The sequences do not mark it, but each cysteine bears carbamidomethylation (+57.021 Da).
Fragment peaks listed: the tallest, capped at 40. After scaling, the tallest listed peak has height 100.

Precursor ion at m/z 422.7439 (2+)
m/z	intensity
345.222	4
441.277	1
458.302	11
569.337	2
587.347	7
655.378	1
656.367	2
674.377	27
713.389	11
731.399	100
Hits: {"IGSELGLR": 0.99}
Calculated monoisotopic mass: 843.4814 Da
Precursor mass error: -9.7 ppm
Share of listed intensity explained: 99%
Bonds covered: 5 of 7
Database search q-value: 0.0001
Protein match: Mitochondrial phosphate carrier protein (PDIGIT_LOCUS9679, A0A9W4XT27)
Location: 279-286
Organism: Periconia digitata
Measured neutral mass: 843.473 Da
Stretches of unproven order: G6-R8
Peak labels: y3 = 345.222 | y4-17 = 441.277 | y4 = 458.302 | y5-18 = 569.337 | y5 = 587.347 | y6-18 = 656.367 | y6 = 674.377 | y7-18 = 713.389 | y7 = 731.399

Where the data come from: Organism: Periconia digitata. Conditions of this sample: strain: Y3 (CNCM I-4278); material: mycelium. Digestion enzyme: trypsin. Spectra from timsTOF Pro.